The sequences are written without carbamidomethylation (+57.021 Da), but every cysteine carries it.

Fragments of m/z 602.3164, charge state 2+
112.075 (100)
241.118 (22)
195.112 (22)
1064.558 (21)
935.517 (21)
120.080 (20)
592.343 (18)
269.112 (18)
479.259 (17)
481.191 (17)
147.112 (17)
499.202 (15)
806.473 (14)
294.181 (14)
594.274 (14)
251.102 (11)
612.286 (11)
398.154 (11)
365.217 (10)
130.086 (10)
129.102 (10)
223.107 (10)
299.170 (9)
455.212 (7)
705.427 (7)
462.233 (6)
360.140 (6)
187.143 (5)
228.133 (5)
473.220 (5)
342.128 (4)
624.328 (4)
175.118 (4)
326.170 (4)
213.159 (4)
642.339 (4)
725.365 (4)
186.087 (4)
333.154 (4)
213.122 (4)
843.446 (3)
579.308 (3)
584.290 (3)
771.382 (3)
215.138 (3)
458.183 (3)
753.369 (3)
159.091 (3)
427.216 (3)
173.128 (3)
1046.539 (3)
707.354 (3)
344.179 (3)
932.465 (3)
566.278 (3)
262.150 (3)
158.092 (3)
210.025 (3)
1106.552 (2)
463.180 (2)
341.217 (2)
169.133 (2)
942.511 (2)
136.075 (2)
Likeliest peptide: [Acetyl]-PEETILNAFK
Reliability: confident, 99%
Other contenders: nothing close
PTMs: acetylation on the N-terminus; Share of listed intensity explained: 82%; Protein match: Myosin regulatory light chain 2, ventricular/cardiac muscle isoform (MYL2, P10916); Location: 95-104; Taxon: Homo sapiens; Measured neutral mass: 1202.618 Da
Explained peaks: a(1) 112.075, Imm-F 120.080, y(1)-H2O 129.102, y(1)-NH3 130.086, y(1) 147.112, int NA-CO 158.092, int NA 186.087, int TI-CO 187.143, int TI 215.138, int LN 228.133, a(2) 241.118, b(2)-H2O 251.102, b(2) 269.112, y(2) 294.181, int LNA 299.170, int ETI-H2O 326.170, int NAF 333.154, int ILN 341.217, int EET-H2O 342.128, int ETI 344.179, int EET 360.140, y(3) 365.217, b(3) 398.154, y(4)-NH3 462.233, int EETI 473.220, y(4) 479.259, b(4)-H2O 481.191, b(4) 499.202, a(5) 584.290, y(5) 592.343, b(5)-H2O 594.274, b(5) 612.286, y(6) 705.427, b(6)-H2O 707.354, b(6) 725.365, y(7) 806.473, y(8) 935.517, y(9)-H2O 1046.539, y(9) 1064.558

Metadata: Sampled organism(s): Homo sapiens. Conditions of this sample: clinical group: histologically normal; time: adult; material: heart; extract: SDS-PAGE gel protein fractionation; method: gel fractionation, LTQ Orbitrap Elite; fraction: 23. Fragmentation technique: HCD.